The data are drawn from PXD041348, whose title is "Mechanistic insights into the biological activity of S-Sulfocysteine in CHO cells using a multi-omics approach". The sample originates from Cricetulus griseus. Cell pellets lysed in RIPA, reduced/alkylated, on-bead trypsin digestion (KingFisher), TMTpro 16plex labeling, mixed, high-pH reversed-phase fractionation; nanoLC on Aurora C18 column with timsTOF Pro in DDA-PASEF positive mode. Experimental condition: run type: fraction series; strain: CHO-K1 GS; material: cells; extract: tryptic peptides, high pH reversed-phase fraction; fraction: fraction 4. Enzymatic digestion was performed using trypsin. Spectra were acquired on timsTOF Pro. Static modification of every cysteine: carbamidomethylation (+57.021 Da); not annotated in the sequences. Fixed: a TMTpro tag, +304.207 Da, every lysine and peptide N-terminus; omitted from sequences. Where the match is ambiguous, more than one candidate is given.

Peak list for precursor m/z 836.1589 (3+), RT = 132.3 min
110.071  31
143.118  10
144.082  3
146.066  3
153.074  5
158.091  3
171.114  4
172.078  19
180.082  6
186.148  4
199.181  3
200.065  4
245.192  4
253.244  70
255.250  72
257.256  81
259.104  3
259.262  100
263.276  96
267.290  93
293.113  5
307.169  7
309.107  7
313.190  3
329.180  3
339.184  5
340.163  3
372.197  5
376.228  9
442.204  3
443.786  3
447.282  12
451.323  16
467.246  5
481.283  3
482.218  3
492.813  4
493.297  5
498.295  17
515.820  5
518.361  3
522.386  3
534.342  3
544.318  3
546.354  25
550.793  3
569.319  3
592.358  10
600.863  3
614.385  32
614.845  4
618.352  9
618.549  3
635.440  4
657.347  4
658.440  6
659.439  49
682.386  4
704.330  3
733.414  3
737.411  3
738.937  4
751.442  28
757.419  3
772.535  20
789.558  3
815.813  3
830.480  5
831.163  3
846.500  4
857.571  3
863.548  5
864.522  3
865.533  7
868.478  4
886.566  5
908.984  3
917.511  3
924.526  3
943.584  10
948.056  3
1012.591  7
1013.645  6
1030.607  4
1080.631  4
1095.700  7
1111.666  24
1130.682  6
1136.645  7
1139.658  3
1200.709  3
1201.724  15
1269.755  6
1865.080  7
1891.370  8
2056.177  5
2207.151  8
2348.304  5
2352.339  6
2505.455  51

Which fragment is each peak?
ion	m/z
immonium H	110.071
internal-NGS	259.104
internal-NTI	329.180
y3++	376.228
b2	447.282
y1	451.323
a3	518.361
b3	546.354
y2	614.385
y8++	618.352
b4	659.439
y11++	738.937
y3	751.442
b5	772.535
p-NH3+++	830.480
y4	864.522
b6	886.566
y15++	924.526
b7	943.584
b8-H2O	1012.591
b8	1030.607
b9-H2O	1111.666
y7	1136.645
b10	1200.709
b18	2056.177

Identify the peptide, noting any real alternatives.
AAVIINGSVAAVGNTIHYK (99%)

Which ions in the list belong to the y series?
y1, y2, y3, y4, y7, y8, y11 and y15.

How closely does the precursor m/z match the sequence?
The deviation from the calculated m/z of 836.1594 is -0.6 ppm.

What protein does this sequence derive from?
Acyl-coenzyme A thioesterase 1 (A0A8C2LW48), residues 293 to 311 (shared; other genes: 4).

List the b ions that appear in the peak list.
b2, b3, b4, b5, b6, b7, b8, b10 and b18.